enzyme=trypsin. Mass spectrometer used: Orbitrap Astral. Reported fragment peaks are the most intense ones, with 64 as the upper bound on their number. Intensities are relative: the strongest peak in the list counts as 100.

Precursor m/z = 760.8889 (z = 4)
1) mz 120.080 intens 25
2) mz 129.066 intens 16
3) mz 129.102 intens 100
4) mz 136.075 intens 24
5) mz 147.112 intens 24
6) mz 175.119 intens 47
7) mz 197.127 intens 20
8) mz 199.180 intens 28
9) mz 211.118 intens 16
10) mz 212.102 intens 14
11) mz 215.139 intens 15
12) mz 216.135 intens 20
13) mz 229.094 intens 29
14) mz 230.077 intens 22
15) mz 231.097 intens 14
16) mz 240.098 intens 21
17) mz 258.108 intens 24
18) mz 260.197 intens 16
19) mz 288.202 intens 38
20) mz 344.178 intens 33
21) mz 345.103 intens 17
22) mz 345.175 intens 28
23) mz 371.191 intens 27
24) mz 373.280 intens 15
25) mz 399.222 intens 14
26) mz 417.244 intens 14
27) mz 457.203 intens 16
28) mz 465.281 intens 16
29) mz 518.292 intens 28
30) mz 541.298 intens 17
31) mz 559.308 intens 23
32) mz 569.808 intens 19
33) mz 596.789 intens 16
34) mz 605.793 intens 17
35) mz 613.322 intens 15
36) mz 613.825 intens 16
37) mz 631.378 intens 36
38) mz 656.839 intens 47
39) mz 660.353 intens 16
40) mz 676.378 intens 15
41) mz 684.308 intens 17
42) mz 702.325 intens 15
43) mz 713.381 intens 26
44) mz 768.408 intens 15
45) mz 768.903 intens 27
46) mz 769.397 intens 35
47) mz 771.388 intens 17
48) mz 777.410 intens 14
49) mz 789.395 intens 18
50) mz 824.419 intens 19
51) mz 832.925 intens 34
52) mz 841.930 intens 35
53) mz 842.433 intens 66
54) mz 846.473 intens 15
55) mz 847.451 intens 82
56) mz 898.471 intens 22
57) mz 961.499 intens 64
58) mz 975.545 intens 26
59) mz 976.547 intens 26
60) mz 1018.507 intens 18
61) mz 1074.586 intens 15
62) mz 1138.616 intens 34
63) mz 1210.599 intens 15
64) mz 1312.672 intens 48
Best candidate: SKELTTEIDNNIEQISSYKSEITELR (99%)
PTMs: none
Formula: C129H214N34O50
Precursor mass error: +0.6 ppm
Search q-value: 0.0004
Precursor neutral mass: 3039.526 Da
Marked peaks:
175.12	y1 +R
288.20	y2 +L
417.24	y3 +E
518.29	y4 +T
631.38	y5 +I
847.45	y7 +SE
975.55	y8 +K
1138.62	y9 +Y
569.81	y9++
613.32	y10++ +S
1312.67	y11 +S
656.84	y11++
713.38	y12++ +I
777.41	y13++ +Q
841.93	y14++ +E
898.47	y15++ +I
216.14	b2 +SK
345.18	b3 +E
559.31	b5 +LT
660.35	b6 +T
789.40	b7 +E
768.41	y13-H2O++
768.90	y13-NH3++
832.93	y14-H2O++
541.30	b5-H2O
771.39	b7-H2O
197.13	internal LT-H2O
215.14	internal LT
229.09	internal NN
230.08	internal DN
231.10	internal TE
240.10	internal EQ-H2O
258.11	internal EQ
344.18	internal ELT
371.19	internal IEQ
457.20	internal IDNN
136.08	immonium Y
613.83	y10++ iso1
842.43	y14++ iso1
976.55	y8 iso1
Likely interfering peptide: IITHPNFNGNTLDNDIMLIK (3+), giving y1 147.11, y2 260.20, y3 373.28, b4 465.28, b6 676.38, y7 846.47, y8 961.50, y9 1074.59